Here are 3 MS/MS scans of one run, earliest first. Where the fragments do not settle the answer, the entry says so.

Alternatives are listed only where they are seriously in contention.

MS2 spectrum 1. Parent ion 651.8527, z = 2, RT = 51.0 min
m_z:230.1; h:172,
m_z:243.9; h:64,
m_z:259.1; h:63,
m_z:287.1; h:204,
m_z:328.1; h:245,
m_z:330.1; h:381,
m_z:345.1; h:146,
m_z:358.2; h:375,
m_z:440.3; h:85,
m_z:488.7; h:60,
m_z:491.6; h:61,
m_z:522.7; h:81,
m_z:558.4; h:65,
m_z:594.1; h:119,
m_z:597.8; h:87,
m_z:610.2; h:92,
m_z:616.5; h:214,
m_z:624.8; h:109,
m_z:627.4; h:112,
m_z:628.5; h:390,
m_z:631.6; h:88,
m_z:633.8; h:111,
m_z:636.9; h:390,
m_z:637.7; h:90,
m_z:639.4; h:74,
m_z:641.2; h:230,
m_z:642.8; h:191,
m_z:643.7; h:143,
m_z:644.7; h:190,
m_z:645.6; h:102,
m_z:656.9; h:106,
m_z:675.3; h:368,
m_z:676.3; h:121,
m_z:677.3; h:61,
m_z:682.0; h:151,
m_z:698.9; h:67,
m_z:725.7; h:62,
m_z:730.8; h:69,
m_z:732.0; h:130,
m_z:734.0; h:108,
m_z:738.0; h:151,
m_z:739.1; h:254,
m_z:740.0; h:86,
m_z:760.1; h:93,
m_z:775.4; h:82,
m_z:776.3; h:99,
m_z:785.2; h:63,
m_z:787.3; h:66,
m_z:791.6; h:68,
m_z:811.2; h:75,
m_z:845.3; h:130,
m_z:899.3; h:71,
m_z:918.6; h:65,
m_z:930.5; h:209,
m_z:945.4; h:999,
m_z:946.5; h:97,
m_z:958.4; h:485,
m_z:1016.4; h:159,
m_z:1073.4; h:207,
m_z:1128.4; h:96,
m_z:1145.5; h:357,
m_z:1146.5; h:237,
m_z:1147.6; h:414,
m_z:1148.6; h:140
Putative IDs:
1. (+229.16)-GAP(+15.99)GFP(+15.99)GLP(+15.99)GR (70%)
2. something else (30%)
Ions assigned:
m_z:230.1; h:172; annotation:unassigned,
m_z:243.9; h:64; annotation:unassigned,
m_z:259.1; h:63; annotation:a1,
m_z:287.1; h:204; annotation:b1,
m_z:328.1; h:245; annotation:y3-NH3,
m_z:330.1; h:381; annotation:a2,
m_z:345.1; h:146; annotation:y3,
m_z:358.2; h:375; annotation:b2,
m_z:440.3; h:85; annotation:y4-H2O,
m_z:488.7; h:60; annotation:unassigned,
m_z:491.6; h:61; annotation:unassigned,
m_z:522.7; h:81; annotation:unassigned,
m_z:558.4; h:65; annotation:unassigned,
m_z:594.1; h:119; annotation:unassigned,
m_z:597.8; h:87; annotation:unassigned,
m_z:610.2; h:92; annotation:unassigned,
m_z:616.5; h:214; annotation:unassigned,
m_z:624.8; h:109; annotation:unassigned,
m_z:627.4; h:112; annotation:unassigned,
m_z:628.5; h:390; annotation:y6,
m_z:631.6; h:88; annotation:unassigned,
m_z:633.8; h:111; annotation:unassigned,
m_z:636.9; h:390; annotation:unassigned,
m_z:637.7; h:90; annotation:unassigned,
m_z:639.4; h:74; annotation:unassigned,
m_z:641.2; h:230; annotation:unassigned,
m_z:642.8; h:191; annotation:prec-H2O 2+,
m_z:643.7; h:143; annotation:unassigned,
m_z:644.7; h:190; annotation:unassigned,
m_z:645.6; h:102; annotation:unassigned,
m_z:656.9; h:106; annotation:unassigned,
m_z:675.3; h:368; annotation:b5,
m_z:676.3; h:121; annotation:b5 isotope,
m_z:677.3; h:61; annotation:unassigned,
m_z:682.0; h:151; annotation:unassigned,
m_z:698.9; h:67; annotation:unassigned,
m_z:725.7; h:62; annotation:unassigned,
m_z:730.8; h:69; annotation:unassigned,
m_z:732.0; h:130; annotation:unassigned,
m_z:734.0; h:108; annotation:unassigned,
m_z:738.0; h:151; annotation:unassigned,
m_z:739.1; h:254; annotation:unassigned,
m_z:740.0; h:86; annotation:unassigned,
m_z:760.1; h:93; annotation:unassigned,
m_z:775.4; h:82; annotation:y7,
m_z:776.3; h:99; annotation:unassigned,
m_z:785.2; h:63; annotation:unassigned,
m_z:787.3; h:66; annotation:unassigned,
m_z:791.6; h:68; annotation:unassigned,
m_z:811.2; h:75; annotation:unassigned,
m_z:845.3; h:130; annotation:b7,
m_z:899.3; h:71; annotation:unassigned,
m_z:918.6; h:65; annotation:unassigned,
m_z:930.5; h:209; annotation:a8,
m_z:945.4; h:999; annotation:y9,
m_z:946.5; h:97; annotation:y9 isotope,
m_z:958.4; h:485; annotation:b8,
m_z:1016.4; h:159; annotation:y10,
m_z:1073.4; h:207; annotation:unassigned,
m_z:1128.4; h:96; annotation:b10,
m_z:1145.5; h:357; annotation:unassigned,
m_z:1146.5; h:237; annotation:unassigned,
m_z:1147.6; h:414; annotation:unassigned,
m_z:1148.6; h:140; annotation:unassigned

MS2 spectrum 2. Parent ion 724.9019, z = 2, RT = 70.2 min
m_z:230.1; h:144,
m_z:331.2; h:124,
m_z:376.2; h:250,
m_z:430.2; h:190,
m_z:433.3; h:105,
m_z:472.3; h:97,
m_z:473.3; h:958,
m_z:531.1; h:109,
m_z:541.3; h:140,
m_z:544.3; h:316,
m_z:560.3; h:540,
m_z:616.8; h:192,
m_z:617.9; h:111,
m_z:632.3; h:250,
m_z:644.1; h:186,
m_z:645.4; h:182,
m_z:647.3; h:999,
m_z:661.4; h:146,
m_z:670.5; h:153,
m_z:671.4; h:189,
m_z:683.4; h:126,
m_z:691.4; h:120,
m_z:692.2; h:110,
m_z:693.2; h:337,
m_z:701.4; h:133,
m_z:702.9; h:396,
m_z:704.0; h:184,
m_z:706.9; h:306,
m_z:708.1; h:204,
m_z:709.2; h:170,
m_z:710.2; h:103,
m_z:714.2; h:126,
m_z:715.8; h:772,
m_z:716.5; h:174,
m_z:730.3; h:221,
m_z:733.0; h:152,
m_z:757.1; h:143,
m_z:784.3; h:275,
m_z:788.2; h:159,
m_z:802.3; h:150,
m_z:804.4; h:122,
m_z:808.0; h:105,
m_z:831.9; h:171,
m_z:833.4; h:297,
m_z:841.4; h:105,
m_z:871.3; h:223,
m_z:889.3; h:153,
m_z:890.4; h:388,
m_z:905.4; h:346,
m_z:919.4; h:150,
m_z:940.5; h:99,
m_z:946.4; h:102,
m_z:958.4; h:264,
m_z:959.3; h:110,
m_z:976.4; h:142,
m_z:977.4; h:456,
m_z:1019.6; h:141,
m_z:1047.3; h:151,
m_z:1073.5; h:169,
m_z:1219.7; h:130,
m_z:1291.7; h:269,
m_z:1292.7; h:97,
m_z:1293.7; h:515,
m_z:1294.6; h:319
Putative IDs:
1. LTGSLSGWSSPK(+229.16) (99%)
Molecular formula: C62[13C]4H106N15[15N]O20 | Theoretical neutral mass: 1447.7874 Da | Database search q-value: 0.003 | From protein: Aconitate hydratase, mitochondrial (ACO2, Q99798) | Organism: Homo sapiens
Ions assigned:
m_z:230.1; h:144; annotation:unassigned,
m_z:331.2; h:124; annotation:a4,
m_z:376.2; h:250; annotation:y1,
m_z:430.2; h:190; annotation:unassigned,
m_z:433.3; h:105; annotation:unassigned,
m_z:472.3; h:97; annotation:b5,
m_z:473.3; h:958; annotation:y2,
m_z:531.1; h:109; annotation:unassigned,
m_z:541.3; h:140; annotation:b6-H2O,
m_z:544.3; h:316; annotation:unassigned,
m_z:560.3; h:540; annotation:y3,
m_z:616.8; h:192; annotation:unassigned,
m_z:617.9; h:111; annotation:unassigned,
m_z:632.3; h:250; annotation:unassigned,
m_z:644.1; h:186; annotation:unassigned,
m_z:645.4; h:182; annotation:unassigned,
m_z:647.3; h:999; annotation:y4,
m_z:661.4; h:146; annotation:unassigned,
m_z:670.5; h:153; annotation:unassigned,
m_z:671.4; h:189; annotation:unassigned,
m_z:683.4; h:126; annotation:unassigned,
m_z:691.4; h:120; annotation:unassigned,
m_z:692.2; h:110; annotation:unassigned,
m_z:693.2; h:337; annotation:unassigned,
m_z:701.4; h:133; annotation:unassigned,
m_z:702.9; h:396; annotation:unassigned,
m_z:704.0; h:184; annotation:unassigned,
m_z:706.9; h:306; annotation:unassigned,
m_z:708.1; h:204; annotation:unassigned,
m_z:709.2; h:170; annotation:unassigned,
m_z:710.2; h:103; annotation:unassigned,
m_z:714.2; h:126; annotation:unassigned,
m_z:715.8; h:772; annotation:prec-H2O 2+,
m_z:716.5; h:174; annotation:unassigned,
m_z:730.3; h:221; annotation:unassigned,
m_z:733.0; h:152; annotation:unassigned,
m_z:757.1; h:143; annotation:unassigned,
m_z:784.3; h:275; annotation:b8-H2O,
m_z:788.2; h:159; annotation:unassigned,
m_z:802.3; h:150; annotation:b8,
m_z:804.4; h:122; annotation:unassigned,
m_z:808.0; h:105; annotation:unassigned,
m_z:831.9; h:171; annotation:unassigned,
m_z:833.4; h:297; annotation:y5,
m_z:841.4; h:105; annotation:unassigned,
m_z:871.3; h:223; annotation:b9-H2O,
m_z:889.3; h:153; annotation:b9,
m_z:890.4; h:388; annotation:y6,
m_z:905.4; h:346; annotation:unassigned,
m_z:919.4; h:150; annotation:unassigned,
m_z:940.5; h:99; annotation:unassigned,
m_z:946.4; h:102; annotation:unassigned,
m_z:958.4; h:264; annotation:b10-H2O,
m_z:959.3; h:110; annotation:b10-H2O isotope,
m_z:976.4; h:142; annotation:b10,
m_z:977.4; h:456; annotation:y7,
m_z:1019.6; h:141; annotation:unassigned,
m_z:1047.3; h:151; annotation:unassigned,
m_z:1073.5; h:169; annotation:b11,
m_z:1219.7; h:130; annotation:unassigned,
m_z:1291.7; h:269; annotation:unassigned,
m_z:1292.7; h:97; annotation:unassigned,
m_z:1293.7; h:515; annotation:unassigned,
m_z:1294.6; h:319; annotation:unassigned

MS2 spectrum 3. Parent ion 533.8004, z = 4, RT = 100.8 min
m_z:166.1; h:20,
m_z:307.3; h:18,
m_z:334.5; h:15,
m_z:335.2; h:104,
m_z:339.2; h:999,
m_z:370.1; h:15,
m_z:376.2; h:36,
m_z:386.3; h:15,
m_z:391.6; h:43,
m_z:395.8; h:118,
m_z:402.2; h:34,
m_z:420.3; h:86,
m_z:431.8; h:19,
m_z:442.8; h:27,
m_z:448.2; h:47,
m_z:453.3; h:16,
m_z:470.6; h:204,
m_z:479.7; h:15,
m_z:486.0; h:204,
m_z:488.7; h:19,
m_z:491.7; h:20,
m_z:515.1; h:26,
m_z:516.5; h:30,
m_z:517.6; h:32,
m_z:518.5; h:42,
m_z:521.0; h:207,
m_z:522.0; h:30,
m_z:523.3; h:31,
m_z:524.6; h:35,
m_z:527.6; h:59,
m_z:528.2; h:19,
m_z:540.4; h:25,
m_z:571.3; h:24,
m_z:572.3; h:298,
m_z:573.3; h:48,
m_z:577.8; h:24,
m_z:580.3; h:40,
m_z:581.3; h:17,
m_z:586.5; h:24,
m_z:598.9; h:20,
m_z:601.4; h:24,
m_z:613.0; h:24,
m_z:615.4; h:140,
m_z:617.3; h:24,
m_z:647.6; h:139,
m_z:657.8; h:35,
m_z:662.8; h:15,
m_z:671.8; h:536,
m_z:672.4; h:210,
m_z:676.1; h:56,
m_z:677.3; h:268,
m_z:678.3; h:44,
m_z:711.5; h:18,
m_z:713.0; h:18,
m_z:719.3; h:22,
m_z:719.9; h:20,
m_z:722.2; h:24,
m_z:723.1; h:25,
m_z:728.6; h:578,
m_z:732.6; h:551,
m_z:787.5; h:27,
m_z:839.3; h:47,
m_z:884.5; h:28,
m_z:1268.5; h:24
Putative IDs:
1. (+229.16)-GDP(+15.99)GPP(+15.99)GPPPVILPGM(+15.99)K(+229.16) (80%)
2. (+229.16)-GDP(+15.99)GPP(+15.99)GPPPVILP(+15.99)GMK(+229.16) (5%)
From protein: Collagen alpha-2(IV) chain (COL4A2, P08572) | Organism: Homo sapiens
Ions assigned (first sequence):
m_z:166.1; h:20; annotation:unassigned,
m_z:307.3; h:18; annotation:unassigned,
m_z:334.5; h:15; annotation:unassigned,
m_z:335.2; h:104; annotation:b5 2+,
m_z:339.2; h:999; annotation:y4 2+,
m_z:370.1; h:15; annotation:unassigned,
m_z:376.2; h:36; annotation:y1,
m_z:386.3; h:15; annotation:unassigned,
m_z:391.6; h:43; annotation:unassigned,
m_z:395.8; h:118; annotation:y5 2+,
m_z:402.2; h:34; annotation:b2,
m_z:420.3; h:86; annotation:b7 2+,
m_z:431.8; h:19; annotation:unassigned,
m_z:442.8; h:27; annotation:unassigned,
m_z:448.2; h:47; annotation:unassigned,
m_z:453.3; h:16; annotation:unassigned,
m_z:470.6; h:204; annotation:unassigned,
m_z:479.7; h:15; annotation:unassigned,
m_z:486.0; h:204; annotation:unassigned,
m_z:488.7; h:19; annotation:unassigned,
m_z:491.7; h:20; annotation:unassigned,
m_z:515.1; h:26; annotation:b3,
m_z:516.5; h:30; annotation:unassigned,
m_z:517.6; h:32; annotation:unassigned,
m_z:518.5; h:42; annotation:unassigned,
m_z:521.0; h:207; annotation:unassigned,
m_z:522.0; h:30; annotation:unassigned,
m_z:523.3; h:31; annotation:y2,
m_z:524.6; h:35; annotation:unassigned,
m_z:527.6; h:59; annotation:unassigned,
m_z:528.2; h:19; annotation:unassigned,
m_z:540.4; h:25; annotation:unassigned,
m_z:571.3; h:24; annotation:unassigned,
m_z:572.3; h:298; annotation:b4,
m_z:573.3; h:48; annotation:b4 isotope,
m_z:577.8; h:24; annotation:unassigned,
m_z:580.3; h:40; annotation:y3,
m_z:581.3; h:17; annotation:y3 isotope,
m_z:586.5; h:24; annotation:unassigned,
m_z:598.9; h:20; annotation:unassigned,
m_z:601.4; h:24; annotation:unassigned,
m_z:613.0; h:24; annotation:unassigned,
m_z:615.4; h:140; annotation:b11 2+,
m_z:617.3; h:24; annotation:unassigned,
m_z:647.6; h:139; annotation:y10 2+,
m_z:657.8; h:35; annotation:unassigned,
m_z:662.8; h:15; annotation:unassigned,
m_z:671.8; h:536; annotation:b12 2+,
m_z:672.4; h:210; annotation:unassigned,
m_z:676.1; h:56; annotation:y11 2+,
m_z:677.3; h:268; annotation:y4,
m_z:678.3; h:44; annotation:y4 isotope,
m_z:711.5; h:18; annotation:unassigned,
m_z:713.0; h:18; annotation:unassigned,
m_z:719.3; h:22; annotation:unassigned,
m_z:719.9; h:20; annotation:unassigned,
m_z:722.2; h:24; annotation:unassigned,
m_z:723.1; h:25; annotation:unassigned,
m_z:728.6; h:578; annotation:b13 2+,
m_z:732.6; h:551; annotation:y12 2+,
m_z:787.5; h:27; annotation:unassigned,
m_z:839.3; h:47; annotation:b7,
m_z:884.5; h:28; annotation:unassigned,
m_z:1268.5; h:24; annotation:unassigned

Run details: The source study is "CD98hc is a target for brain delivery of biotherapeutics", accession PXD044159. The specimen is from Homo sapiens. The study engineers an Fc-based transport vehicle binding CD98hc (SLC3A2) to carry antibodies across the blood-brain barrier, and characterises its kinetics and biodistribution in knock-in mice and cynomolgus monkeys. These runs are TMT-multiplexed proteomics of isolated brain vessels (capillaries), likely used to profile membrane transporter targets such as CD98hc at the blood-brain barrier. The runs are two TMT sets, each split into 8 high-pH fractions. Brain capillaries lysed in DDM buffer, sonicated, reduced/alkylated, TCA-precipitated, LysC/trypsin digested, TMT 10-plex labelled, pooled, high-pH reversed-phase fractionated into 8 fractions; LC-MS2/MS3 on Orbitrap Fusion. Digest: trypsin. Instrument used: Orbitrap Fusion. Fragmentation used: CID. Low-resolution MS/MS; allow 0.5 m/z on fragment masses.